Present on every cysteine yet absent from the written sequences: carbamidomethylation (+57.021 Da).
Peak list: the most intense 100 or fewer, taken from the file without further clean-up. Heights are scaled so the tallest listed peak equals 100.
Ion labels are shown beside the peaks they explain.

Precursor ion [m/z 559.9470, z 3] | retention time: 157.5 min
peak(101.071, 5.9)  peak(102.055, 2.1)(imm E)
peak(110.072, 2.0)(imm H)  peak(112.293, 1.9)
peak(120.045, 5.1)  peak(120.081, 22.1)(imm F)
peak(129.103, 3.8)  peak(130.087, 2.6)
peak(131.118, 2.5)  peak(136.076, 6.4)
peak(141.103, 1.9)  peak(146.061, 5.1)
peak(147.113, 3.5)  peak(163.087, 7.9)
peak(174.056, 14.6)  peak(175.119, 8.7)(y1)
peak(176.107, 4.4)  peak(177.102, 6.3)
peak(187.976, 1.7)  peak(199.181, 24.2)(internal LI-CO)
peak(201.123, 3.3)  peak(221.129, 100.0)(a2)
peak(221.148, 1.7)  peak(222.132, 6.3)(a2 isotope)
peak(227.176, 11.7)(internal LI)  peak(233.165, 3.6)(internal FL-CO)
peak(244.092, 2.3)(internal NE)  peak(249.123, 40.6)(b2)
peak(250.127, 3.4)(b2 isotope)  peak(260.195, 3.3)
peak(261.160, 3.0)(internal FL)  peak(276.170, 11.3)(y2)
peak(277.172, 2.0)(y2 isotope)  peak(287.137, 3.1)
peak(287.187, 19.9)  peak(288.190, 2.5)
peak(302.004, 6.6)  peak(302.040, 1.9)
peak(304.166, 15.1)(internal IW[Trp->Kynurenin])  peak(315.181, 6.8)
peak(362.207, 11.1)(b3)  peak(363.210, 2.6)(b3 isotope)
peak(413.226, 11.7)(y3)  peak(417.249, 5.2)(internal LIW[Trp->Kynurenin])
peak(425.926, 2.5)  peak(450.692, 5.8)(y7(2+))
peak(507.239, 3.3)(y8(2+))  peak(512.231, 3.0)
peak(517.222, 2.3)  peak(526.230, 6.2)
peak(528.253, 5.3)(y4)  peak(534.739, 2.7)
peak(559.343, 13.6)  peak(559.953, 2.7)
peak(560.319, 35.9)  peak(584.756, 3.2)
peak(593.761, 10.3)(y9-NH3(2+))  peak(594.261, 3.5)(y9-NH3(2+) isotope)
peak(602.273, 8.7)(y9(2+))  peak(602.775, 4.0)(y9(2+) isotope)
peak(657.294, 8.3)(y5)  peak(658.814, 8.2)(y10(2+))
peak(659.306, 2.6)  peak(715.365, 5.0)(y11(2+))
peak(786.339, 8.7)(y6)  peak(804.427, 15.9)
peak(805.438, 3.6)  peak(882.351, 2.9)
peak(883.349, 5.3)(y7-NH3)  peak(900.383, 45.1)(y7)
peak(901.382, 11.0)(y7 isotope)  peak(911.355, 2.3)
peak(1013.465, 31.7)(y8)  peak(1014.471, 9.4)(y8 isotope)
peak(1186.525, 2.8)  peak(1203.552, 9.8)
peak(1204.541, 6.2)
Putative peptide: TFLIW[Trp->Kynurenin]INEEDHTR (probable)
PTMs: oxidation to kynurenine on W5
Precursor mass error: +2.0 ppm
Explained intensity: 66%
Protein match: Creatine kinase S-type, mitochondrial (CKMT2, P17540)
Position in protein: 258-270
Species: Homo sapiens
Order not shown by the fragments: T1-F2

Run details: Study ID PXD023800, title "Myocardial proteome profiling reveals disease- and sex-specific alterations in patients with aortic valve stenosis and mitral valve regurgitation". The origin of the sample is Homo sapiens. Experimental condition: run type: pooled QC; method: Q Exactive HF-X, label-free data-dependent acquisition, unfractionated. Cleaved with trypsin. The peptide ions were fragmented by HCD.